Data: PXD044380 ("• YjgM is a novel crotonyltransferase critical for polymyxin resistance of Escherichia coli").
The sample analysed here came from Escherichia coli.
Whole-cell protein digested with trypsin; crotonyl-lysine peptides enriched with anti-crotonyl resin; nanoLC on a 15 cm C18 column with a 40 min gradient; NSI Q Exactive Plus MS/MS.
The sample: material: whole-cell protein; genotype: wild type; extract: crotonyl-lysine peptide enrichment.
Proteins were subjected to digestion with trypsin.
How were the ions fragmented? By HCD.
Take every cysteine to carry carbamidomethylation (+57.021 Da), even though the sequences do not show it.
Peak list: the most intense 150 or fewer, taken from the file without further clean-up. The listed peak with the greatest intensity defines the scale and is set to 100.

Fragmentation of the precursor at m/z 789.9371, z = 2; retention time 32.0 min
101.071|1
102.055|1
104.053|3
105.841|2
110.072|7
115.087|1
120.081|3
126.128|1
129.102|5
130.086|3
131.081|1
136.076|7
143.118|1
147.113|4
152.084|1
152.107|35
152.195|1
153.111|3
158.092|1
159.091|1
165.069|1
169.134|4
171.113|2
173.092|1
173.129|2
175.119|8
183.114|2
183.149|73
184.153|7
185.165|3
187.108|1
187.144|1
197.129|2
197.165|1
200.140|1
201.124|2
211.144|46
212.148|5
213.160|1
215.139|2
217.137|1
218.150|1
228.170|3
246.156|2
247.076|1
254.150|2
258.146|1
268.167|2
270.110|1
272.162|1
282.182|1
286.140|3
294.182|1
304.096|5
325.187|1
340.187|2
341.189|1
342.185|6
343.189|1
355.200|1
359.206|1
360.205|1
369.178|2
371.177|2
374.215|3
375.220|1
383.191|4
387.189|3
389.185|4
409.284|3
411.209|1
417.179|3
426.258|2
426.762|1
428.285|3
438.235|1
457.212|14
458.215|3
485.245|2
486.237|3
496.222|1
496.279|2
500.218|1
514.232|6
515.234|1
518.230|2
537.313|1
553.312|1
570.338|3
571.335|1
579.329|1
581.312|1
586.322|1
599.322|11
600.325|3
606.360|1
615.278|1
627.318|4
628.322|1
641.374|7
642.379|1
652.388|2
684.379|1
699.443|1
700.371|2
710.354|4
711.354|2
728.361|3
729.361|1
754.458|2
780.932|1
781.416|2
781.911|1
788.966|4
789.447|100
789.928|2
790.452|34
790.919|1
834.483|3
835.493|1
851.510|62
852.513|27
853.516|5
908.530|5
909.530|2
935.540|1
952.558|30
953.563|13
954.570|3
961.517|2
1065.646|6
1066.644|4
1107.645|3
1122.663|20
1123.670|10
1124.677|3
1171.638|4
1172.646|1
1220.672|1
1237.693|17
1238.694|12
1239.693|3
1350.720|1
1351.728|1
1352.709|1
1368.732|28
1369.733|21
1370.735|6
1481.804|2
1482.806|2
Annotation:
101.071,imm(Q)
104.053,imm(M)
143.118,int. GL-CO
158.092,y1-NH3
171.113,int. GL
175.119,y1
183.149,a2
184.153,a2 isotope
187.144,int. LT-CO
197.129,int. LT-H2O
211.144,b2
212.148,b2 isotope
215.139,int. LT
246.156,y2
247.076,int. MD
254.150,int. GLT-H2O
268.167,int. AK(cr)
272.162,int. GLT
282.182,int. PIA
286.140,int. DGL
304.096,int. MDG
325.187,int. K(cr)Q
342.185,b3
343.189,b3 isotope
374.215,y3
375.220,y3 isotope
387.189,int. DGLT
417.179,int. IMDG
426.258,y7++
426.762,y7++ isotope
457.212,b4
458.215,b4 isotope
486.237,a5
496.222,b5-H2O
514.232,b5
515.234,b5 isotope
553.312,y4-NH3
570.338,y4
599.322,a6
600.325,a6 isotope
606.360,int. PIAK(cr)Q
627.318,b6
628.322,b6 isotope
641.374,y5
642.379,y5 isotope
700.371,a7
710.354,b7-H2O
711.354,b7-H2O isotope
728.361,b7
729.361,b7 isotope
754.458,y6
780.932,precursor-H2O++
834.483,y7-NH3
835.493,y7-NH3 isotope
851.510,y7
852.513,y7 isotope
853.516,y7 2nd isotope
935.540,y8-NH3
952.558,y8
953.563,y8 isotope
954.570,y8 2nd isotope
1065.646,y9
1066.644,y9 isotope
1122.663,y10
1123.670,y10 isotope
1124.677,y10 2nd isotope
1220.672,y11-NH3
1237.693,y11
1238.694,y11 isotope
1239.693,y11 2nd isotope
1350.720,y12-H2O
1351.728,y12-H2O isotope
1368.732,y12
1369.733,y12 isotope
1370.735,y12 2nd isotope
1481.804,y13
1482.806,y13 isotope
Best hit: PIMDGLTPIAK(cr)QAR, good
Modifications: crotonylation on K11 | Monoisotopic mass: 1577.8599 Da | Precursor mass error: -0.2 ppm | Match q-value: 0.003 | Observed mass: 1577.860 Da